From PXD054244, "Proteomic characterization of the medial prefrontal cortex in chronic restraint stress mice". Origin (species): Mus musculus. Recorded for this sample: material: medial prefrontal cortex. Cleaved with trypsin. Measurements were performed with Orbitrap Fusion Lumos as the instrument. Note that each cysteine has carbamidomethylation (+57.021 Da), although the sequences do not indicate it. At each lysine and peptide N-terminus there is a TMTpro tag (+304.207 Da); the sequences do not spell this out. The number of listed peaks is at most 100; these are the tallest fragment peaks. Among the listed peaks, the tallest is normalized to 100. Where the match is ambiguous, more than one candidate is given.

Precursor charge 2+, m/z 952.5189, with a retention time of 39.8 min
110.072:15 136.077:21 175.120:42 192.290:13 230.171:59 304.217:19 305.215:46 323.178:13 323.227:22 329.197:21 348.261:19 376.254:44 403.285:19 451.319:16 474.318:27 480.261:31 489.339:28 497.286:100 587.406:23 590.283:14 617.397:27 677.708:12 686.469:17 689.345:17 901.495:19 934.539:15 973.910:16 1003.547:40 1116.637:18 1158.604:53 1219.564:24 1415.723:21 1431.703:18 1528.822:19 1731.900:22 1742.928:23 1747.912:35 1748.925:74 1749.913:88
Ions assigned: y1 at 175.120; tag ion at 305.215; y3 at 329.197; a1 at 348.261; b1 at 376.254; b2 at 489.339; y5 at 590.283; b3 at 617.397; y6 at 689.345; y8 at 901.495; b7 at 1003.547; b8 at 1116.637; y11 at 1158.604; y13 at 1415.723
Ranked matches:
1. ALQEGAEIVVCTPGR, 99%
Modified residues: only the fixed ones
Molecular formula: C75[13C]7H139N21[15N]2O26S
Theoretical neutral mass: 1903.0158 Da
Precursor error: +3.9 ppm
Matched intensity: 35%
Cleavages seen: 10 of 14
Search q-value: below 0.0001
Measured neutral mass: 1903.023 Da